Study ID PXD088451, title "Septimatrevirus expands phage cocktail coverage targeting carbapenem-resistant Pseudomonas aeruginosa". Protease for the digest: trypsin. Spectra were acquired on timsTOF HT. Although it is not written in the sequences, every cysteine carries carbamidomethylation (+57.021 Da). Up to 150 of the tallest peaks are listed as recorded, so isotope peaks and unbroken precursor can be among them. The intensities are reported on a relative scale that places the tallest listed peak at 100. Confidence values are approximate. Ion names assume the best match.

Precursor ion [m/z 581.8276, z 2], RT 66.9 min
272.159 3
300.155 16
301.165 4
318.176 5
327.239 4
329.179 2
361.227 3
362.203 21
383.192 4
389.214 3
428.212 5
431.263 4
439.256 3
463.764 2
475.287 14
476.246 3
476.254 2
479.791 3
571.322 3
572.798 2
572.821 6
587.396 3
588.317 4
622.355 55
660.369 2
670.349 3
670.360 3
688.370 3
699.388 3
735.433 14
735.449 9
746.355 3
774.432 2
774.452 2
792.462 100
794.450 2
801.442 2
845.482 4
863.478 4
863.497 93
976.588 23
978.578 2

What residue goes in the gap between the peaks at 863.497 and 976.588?
The residue matching the gap of 113.091 is leucine or isoleucine (L/I), residue mass 113.084.

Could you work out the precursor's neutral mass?
With 1.00728 as the proton mass, (m/z − 1.00728) × 2 = 1161.641 Da.

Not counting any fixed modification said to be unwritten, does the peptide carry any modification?
No, nothing to report.

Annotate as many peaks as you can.
272.159: a3 | 300.155: b3 | 329.179: int. ISQ | 362.203: y3 | 428.212: b5 | 431.263: int. GIFI | 475.287: y4 | 476.246: int. FISQ | 479.791: y9-H2O^2 | 572.821: prec-H2O^2 | 622.355: y5 | 660.369: a7 | 670.360: b7-H2O | 688.370: b7 | 735.433: y6 | 774.452: y7-H2O | 792.462: y7 | 801.442: b8 | 845.482: y8-H2O | 863.497: y8 | 976.588: y9

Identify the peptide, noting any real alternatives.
{"GELAGIFISQK": 0.99}

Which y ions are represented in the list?
y3, y4, y5, y6, y7, y8 and y9.

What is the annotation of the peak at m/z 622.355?
m/z 622.355: y5, the last 5 residues (FISQK), charge 1+.

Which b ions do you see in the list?
b3, b5, b7 and b8.

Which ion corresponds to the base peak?
m/z 792.462 is assigned as y7, that is, the last 7 residues (GIFISQK), charge 1+.